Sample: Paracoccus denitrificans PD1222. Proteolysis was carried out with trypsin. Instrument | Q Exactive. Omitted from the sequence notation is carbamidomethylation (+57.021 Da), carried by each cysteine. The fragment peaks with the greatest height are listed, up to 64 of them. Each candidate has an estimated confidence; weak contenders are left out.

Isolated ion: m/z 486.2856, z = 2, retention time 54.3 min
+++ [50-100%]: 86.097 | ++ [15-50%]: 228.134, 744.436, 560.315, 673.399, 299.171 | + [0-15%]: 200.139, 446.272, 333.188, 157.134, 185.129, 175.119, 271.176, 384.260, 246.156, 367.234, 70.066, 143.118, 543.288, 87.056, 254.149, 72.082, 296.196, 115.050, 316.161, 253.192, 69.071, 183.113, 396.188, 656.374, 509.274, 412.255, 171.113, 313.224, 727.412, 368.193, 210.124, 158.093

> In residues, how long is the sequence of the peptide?
Peptide length = 10 residues.

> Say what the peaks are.
86.097	imm(L/I)
87.056	a2
115.050	b2
143.118	int. GI-CO
157.134	int. IA-CO
158.093	y1-NH3
171.113	int. GI
175.119	y1
185.129	int. IA
200.139	a3
210.124	b3-H2O
228.134	b3
246.156	y2
271.176	a4
299.171	b4
316.161	y3-NH3
333.188	y3
384.260	a5
412.255	b5
446.272	y4
509.274	b6-NH3
543.288	y5-NH3
560.315	y5
656.374	y6-NH3
673.399	y6
727.412	y7-NH3
744.436	y7

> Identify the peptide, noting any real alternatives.
GGIALNLSAR
Estimated confidence: secure
Could also be: nothing close

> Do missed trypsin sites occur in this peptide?
None were missed.

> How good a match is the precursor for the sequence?
Since the calculated m/z is 486.2853, the error works out to +0.7 ppm.